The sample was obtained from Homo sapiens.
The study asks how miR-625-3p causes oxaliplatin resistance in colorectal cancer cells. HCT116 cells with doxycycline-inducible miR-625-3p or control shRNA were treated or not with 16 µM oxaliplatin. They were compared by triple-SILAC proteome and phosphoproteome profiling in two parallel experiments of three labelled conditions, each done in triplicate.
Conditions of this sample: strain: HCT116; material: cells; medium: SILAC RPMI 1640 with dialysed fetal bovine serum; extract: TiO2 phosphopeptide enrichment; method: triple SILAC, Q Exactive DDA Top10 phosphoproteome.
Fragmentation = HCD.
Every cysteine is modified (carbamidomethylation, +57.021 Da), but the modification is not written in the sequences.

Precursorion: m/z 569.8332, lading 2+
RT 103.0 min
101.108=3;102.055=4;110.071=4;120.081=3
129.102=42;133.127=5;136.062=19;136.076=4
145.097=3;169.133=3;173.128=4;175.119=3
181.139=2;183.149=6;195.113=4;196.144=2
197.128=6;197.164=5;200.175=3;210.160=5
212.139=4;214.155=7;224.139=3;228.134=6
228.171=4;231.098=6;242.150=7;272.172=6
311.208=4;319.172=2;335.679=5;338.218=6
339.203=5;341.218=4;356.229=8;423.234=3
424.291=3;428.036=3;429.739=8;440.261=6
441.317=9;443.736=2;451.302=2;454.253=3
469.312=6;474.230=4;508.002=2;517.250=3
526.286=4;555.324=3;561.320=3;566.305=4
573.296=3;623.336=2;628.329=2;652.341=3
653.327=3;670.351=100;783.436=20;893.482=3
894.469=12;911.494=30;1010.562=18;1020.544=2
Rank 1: KVQIPVSRPD
Confidence: 99%
PTMs: none
Precursor error: +1.1 ppm
Bonds covered: 7 of 9
Protein: Tight junction protein 1 (TJP1, Q07157)
Position in protein: 111-120
Taxon: Homo sapiens
Matched peaks:
101.108: a1+
169.133: PV-CO internal
197.128: PV internal
200.175: a2+
210.160: b2-H2O+
214.155: QI-CO internal
228.134: VQ internal
228.171: b2+
231.098: y2+
242.150: QI internal
335.679: y6++
338.218: b3-H2O+
339.203: b3-NH3+
341.218: VQI internal
356.229: b3+
440.261: PVSR internal
441.317: a4+
451.302: b4-H2O+
469.312: b4+
474.230: y4+
561.320: precursor-NH3++
573.296: y5+
652.341: y6-H2O+
653.327: y6-NH3+
670.351: y6+
783.436: y7+
893.482: y8-H2O+
894.469: y8-NH3+
911.494: y8+
1010.562: y9+